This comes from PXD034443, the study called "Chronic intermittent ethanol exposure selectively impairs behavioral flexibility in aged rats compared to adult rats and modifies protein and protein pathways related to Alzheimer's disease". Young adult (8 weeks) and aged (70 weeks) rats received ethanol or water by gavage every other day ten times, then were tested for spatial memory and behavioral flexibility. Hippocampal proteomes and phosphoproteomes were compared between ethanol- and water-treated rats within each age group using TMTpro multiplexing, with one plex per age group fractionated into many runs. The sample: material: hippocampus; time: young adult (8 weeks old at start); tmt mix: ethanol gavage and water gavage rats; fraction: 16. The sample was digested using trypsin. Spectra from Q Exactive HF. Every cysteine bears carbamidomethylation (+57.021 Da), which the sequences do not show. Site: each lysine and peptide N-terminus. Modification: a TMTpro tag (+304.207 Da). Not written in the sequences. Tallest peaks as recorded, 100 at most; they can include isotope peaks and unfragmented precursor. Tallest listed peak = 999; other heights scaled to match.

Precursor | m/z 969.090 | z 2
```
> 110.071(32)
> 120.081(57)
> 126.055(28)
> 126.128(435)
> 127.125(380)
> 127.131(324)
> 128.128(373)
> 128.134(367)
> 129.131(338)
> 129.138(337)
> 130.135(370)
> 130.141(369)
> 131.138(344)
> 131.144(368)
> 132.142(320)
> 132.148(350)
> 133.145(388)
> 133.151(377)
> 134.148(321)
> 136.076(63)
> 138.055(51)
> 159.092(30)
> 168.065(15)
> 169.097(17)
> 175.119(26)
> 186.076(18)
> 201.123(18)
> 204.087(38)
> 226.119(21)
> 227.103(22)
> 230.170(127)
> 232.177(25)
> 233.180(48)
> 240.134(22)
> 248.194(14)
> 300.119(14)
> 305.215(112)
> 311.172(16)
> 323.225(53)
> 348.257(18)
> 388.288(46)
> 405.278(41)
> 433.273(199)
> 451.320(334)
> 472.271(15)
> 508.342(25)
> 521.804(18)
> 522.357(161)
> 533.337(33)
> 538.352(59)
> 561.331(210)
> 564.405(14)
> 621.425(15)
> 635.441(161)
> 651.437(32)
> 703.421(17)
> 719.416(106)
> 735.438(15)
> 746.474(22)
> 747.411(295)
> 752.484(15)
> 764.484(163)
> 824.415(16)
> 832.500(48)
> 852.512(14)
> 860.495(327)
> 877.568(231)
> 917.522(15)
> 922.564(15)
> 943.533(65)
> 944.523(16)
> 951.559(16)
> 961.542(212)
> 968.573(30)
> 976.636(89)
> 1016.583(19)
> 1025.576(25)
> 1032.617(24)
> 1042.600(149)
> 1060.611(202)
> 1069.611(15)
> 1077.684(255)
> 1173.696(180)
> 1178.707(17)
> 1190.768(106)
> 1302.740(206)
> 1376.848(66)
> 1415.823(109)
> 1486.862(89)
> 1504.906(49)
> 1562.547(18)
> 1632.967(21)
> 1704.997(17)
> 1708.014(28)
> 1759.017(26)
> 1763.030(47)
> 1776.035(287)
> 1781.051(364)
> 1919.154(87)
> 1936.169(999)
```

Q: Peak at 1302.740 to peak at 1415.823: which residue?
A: Taking the difference yields 113.083, in agreement with leucine or isoleucine (L/I), residue mass 113.084.

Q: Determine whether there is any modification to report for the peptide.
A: No, none to report.

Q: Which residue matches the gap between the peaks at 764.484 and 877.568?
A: The gap equals 113.084 and corresponds to leucine or isoleucine (L/I), which has a residue mass of 113.084.

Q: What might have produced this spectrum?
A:
  QQWITVLELAK, 99%

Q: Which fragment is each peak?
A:
126.128,tag reporter
127.125,tag reporter
127.131,tag reporter
128.128,tag reporter
128.134,tag reporter
129.131,tag reporter
129.138,tag reporter
130.135,tag reporter
130.141,tag reporter
131.138,tag reporter
131.144,tag reporter
132.142,tag reporter
132.148,tag reporter
133.145,tag reporter
133.151,tag reporter
134.148,tag reporter
159.092,immonium W
201.123,TV internal
305.215,tag ion
405.278,a1
433.273,b1
451.320,y1
522.357,y2
533.337,a2
561.331,b2
635.441,y3
719.416,a3
746.474,y4-H2O
747.411,b3
764.484,y4
832.500,a4
860.495,b4
877.568,y5
943.533,b5-H2O
944.523,b5-NH3
961.542,b5
976.636,y6
1032.617,a6
1042.600,b6-H2O
1060.611,b6
1077.684,y7
1173.696,b7
1190.768,y8
1302.740,b8
1376.848,y9
1415.823,b9
1486.862,b10
1504.906,y10

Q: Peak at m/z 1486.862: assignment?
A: The ion observed at m/z 1486.862 is b10. It represents the first 10 residues (QQWITVLELA), charge 1+.

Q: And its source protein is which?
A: Oxysterol-binding protein (Osbp2, D3ZHG4), residues 248 to 258.

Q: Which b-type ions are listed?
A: b1, b2, b3, b4, b5, b6, b7, b8, b9 and b10.

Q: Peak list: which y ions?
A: y1, y2, y3, y4, y5, y6, y7, y8, y9 and y10.